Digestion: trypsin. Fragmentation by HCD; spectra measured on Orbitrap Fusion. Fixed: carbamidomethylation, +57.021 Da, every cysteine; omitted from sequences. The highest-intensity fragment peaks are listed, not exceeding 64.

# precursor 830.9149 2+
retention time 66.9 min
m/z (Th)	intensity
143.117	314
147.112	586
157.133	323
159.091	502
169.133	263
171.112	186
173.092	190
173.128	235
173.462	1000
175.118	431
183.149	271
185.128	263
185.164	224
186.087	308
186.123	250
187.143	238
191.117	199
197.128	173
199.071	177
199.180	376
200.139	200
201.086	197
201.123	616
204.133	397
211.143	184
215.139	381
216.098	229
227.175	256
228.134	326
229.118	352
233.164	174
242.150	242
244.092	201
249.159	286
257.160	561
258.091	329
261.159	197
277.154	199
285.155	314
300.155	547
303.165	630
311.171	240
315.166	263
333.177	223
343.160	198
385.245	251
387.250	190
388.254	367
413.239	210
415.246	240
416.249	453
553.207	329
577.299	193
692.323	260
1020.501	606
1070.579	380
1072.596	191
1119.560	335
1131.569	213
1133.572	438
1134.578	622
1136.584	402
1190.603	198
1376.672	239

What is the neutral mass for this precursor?
By the relation M = (m/z − 1.00728) × 2, M is 1659.815 Da.

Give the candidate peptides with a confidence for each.
#1 AGGVADAVSLQDMLEGK (99%)

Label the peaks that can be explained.
147.112: y1, 186.087: b3, 186.123: y2-H2O, 204.133: y2, 257.160: a4, 285.155: b4, 315.166: y3-H2O, 333.177: y3, 577.299: y5, 692.323: y6, 1020.501: y9, 1119.560: y10, 1190.603: y11, 1376.672: y13

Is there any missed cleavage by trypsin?
No site was missed.

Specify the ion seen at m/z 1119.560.
The ion y10 gives the peak at m/z 1119.560; it corresponds to the last 10 residues (VSLQDMLEGK), charge 1+.

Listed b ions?
b3 and b4.

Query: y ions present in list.
y1, y2, y3, y5, y6, y9, y10, y11 and y13.